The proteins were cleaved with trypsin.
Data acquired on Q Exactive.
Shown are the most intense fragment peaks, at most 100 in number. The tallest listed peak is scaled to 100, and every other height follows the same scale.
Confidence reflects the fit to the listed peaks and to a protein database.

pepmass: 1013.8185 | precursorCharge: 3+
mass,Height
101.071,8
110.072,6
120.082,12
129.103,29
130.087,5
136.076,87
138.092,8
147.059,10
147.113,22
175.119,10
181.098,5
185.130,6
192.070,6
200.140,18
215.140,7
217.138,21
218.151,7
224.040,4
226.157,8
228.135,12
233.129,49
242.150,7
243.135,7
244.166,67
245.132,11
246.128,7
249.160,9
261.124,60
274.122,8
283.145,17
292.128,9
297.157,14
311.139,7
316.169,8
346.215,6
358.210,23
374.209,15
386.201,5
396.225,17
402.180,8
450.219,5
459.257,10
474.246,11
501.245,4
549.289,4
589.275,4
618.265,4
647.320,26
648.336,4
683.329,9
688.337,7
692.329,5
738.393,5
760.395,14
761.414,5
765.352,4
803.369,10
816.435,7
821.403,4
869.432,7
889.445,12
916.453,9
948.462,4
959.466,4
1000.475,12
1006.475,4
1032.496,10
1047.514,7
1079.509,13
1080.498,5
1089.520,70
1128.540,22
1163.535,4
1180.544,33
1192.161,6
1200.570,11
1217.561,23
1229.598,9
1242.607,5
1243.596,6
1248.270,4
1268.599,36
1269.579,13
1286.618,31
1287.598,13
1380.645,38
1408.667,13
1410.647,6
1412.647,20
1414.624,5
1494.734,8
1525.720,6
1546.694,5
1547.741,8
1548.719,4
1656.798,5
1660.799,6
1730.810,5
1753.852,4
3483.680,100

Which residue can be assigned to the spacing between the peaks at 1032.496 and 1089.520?
The spacing of 57.024 matches glycine (G), whose residue mass is 57.021.

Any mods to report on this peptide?
Yes, the peptide bears methylation on E19.

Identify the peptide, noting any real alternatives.
MLATAIHMMQGTPYIYQGE(+14.02)ELGMTNPK
P(correct): 85%
Alternatives: anything else 15%

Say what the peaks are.
136.076	imm. Y
1089.520	y10
244.166	y2
261.124	internal PY
233.129	internal PY-CO
1380.645	y12
1268.599	b12-H2O
1286.618	b12
129.103	y1-H2O
647.320	y6
1217.561	y11
358.210	y3
147.113	y1
1128.540	b10
217.138	a2
374.209	internal PYI
760.395	y7
1269.579	b12-NH3
1000.475	b9
889.445	y8
245.132	b2
1200.570	y11-NH3
459.257	y4
1032.496	y9
292.128	internal YQ
683.329	b13-H2O(2+)
226.157	y2-H2O
101.071	imm. Q
316.169	b3
243.135	internal EL
869.432	b8
215.140	internal EL-CO
185.130	internal LA
110.072	imm. H
1656.798	y14
692.329	b13(2+)
1546.694	b14
130.087	y1-NH3
738.393	b7
821.403	b15-H2O(2+)
1753.852	y15
765.352	b14-NH3(2+)

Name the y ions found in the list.
y1, y2, y3, y4, y6, y7, y8, y9, y10, y11, y12, y14 and y15.

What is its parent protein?
Trehalose-6-phosphate hydrolase (treA, P39795), residues 350 to 376.

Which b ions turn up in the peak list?
b2, b3, b7, b8, b9, b10, b12, b13 and b14.